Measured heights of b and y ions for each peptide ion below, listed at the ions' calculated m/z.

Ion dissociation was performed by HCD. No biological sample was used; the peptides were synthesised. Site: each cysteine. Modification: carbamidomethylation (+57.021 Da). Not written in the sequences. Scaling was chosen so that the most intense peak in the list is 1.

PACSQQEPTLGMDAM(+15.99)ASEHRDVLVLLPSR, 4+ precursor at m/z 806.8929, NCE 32
> '169.097','0.259' (b2)
> '175.119','0.257' (y1)
> '329.128','0.317' (b3)
> '359.204','0.254' (y3)
> '416.160','0.141' (b4)
> '472.288','0.154' (y4)
> '544.218','0.328' (b5)
> '585.372','0.250' (y5)
> '642.335','0.057' (y17(3+))
> '652.893','0.306' (y11(2+))
> '672.277','0.442' (b6)
> '684.440','0.163' (y6)
> '686.015','0.041' (y18(3+))
> '705.022','0.085' (y19(3+))
> '717.415','0.095' (y12(2+))
> '742.717','0.069' (y20(3+))
> '760.931','0.320' (y13(2+))
> '776.400','0.055' (y21(3+))
> '796.449','0.688' (y14(2+))
> '801.320','1.000' (b7)
> '808.751','0.233' (y22(3+))
> '869.967','0.065' (y15(2+))
> '896.593','0.093' (y8)
> '905.486','0.194' (y16(2+))
> '962.999','0.197' (y17(2+))
> '999.420','0.247' (b9)
> '1017.484','0.077' (b28(3+))
> '1028.519','0.157' (y18(2+))
> '1057.030','0.695' (y19(2+))
> '1113.572','0.174' (y20(2+))
> '1164.096','0.098' (y21(2+))
> '1212.622','0.273' (y22(2+))

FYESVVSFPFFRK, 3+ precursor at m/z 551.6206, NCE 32
> '147.113','0.024' (y1)
> '303.214','0.026' (y2)
> '311.139','0.174' (b2)
> '347.705','0.304' (y5(2+))
> '421.240','0.045' (y6(2+))
> '440.182','0.040' (b3)
> '450.282','0.083' (y3)
> '464.756','0.061' (y7(2+))
> '514.290','0.101' (y8(2+))
> '527.214','0.034' (b4)
> '563.824','0.058' (y9(2+))
> '597.351','0.149' (y4)
> '607.340','0.114' (y10(2+))
> '626.282','0.029' (b5)
> '671.861','0.155' (y11(2+))
> '694.404','1.000' (y5)
> '753.393','0.096' (y12(2+))
> '812.383','0.009' (b7)
> '841.472','0.237' (y6)
> '928.504','0.615' (y7)
> '1027.572','0.298' (y8)
> '1126.641','0.037' (y9)
> '1213.673','0.051' (y10)
> '1342.715','0.011' (y11)

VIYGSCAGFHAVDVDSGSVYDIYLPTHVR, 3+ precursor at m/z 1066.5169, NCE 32
> '175.119','0.133' (y1)
> '213.160','0.259' (b2)
> '274.187','0.037' (y2)
> '305.177','0.042' (y5(2+))
> '361.719','0.021' (y6(2+))
> '376.223','0.037' (b3)
> '411.246','0.041' (y3)
> '433.245','0.025' (b4)
> '499.793','0.035' (y8(2+))
> '512.294','0.046' (y4)
> '557.306','0.023' (y9(2+))
> '609.347','1.000' (y5)
> '638.838','0.059' (y10(2+))
> '689.316','0.061' (b13(2+))
> '722.431','0.362' (y6)
> '738.851','0.029' (b14(2+))
> '751.344','0.027' (b7)
> '796.364','0.052' (b15(2+))
> '808.366','0.025' (b8)
> '861.428','0.021' (y15(2+))
> '885.494','0.663' (y7)
> '911.907','0.032' (b18(2+))
> '955.434','0.029' (b9)
> '968.476','0.025' (y17(2+))
> '998.578','0.246' (y8)
> '1092.493','0.050' (b10)
> '1100.486','0.053' (b21(2+))
> '1113.605','0.422' (y9)
> '1122.058','0.051' (y20(2+))
> '1163.530','0.075' (b11)
> '1195.592','0.030' (y21(2+))
> '1224.103','0.042' (y22(2+))
> '1262.599','0.088' (b12)
> '1276.668','0.482' (y10)
> '1339.637','0.026' (y24(2+))
> '1375.737','0.074' (y11)
> '1377.626','0.079' (b13)
> '1383.153','0.035' (y25(2+))
> '1411.664','0.133' (y26(2+))
> '1476.694','0.067' (b14)
> '1493.195','0.151' (y27(2+))
> '1519.790','0.044' (y13)
> '1591.721','0.043' (b15)
> '1606.822','0.071' (y14)
> '1721.849','0.025' (y15)
> '1820.918','0.023' (y16)
> '1935.945','0.021' (y17)

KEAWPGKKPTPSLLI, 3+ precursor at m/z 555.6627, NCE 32
> '132.102','0.553' (y1)
> '245.186','0.482' (y2)
> '258.145','0.137' (b2)
> '306.661','0.015' (b5(2+))
> '329.182','0.124' (b3)
> '335.171','0.007' (b6(2+))
> '358.270','0.008' (y3)
> '463.266','0.016' (b8(2+))
> '515.261','0.500' (b4)
> '542.355','0.011' (y5)
> '562.317','0.062' (b10(2+))
> '575.863','0.009' (y11(2+))
> '610.843','0.008' (b11(2+))
> '654.359','0.207' (b12(2+))
> '668.903','0.015' (y12(2+))
> '669.336','0.021' (b6)
> '710.901','1.000' (b13(2+))
> '740.455','0.007' (y7)
> '767.443','0.273' (b14(2+))
> '768.943','0.010' (y14(2+))
> '797.430','0.026' (b7)
> '925.525','0.017' (b8)
> '1123.626','0.015' (b10)

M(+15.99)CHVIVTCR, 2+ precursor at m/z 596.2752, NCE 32
> '175.119','0.089' (y1)
> '308.073','0.095' (b2)
> '335.150','0.039' (y2)
> '436.197','0.242' (y3)
> '442.742','0.584' (y7(2+))
> '445.132','0.220' (b3)
> '522.758','0.117' (y8(2+))
> '535.266','0.369' (y4)
> '544.201','0.202' (b4)
> '648.350','1.000' (y5)
> '657.285','0.103' (b5)
> '747.418','0.670' (y6)
> '756.353','0.053' (b6)
> '857.401','0.015' (b7)
> '884.477','0.438' (y7)
> '1044.508','0.053' (y8)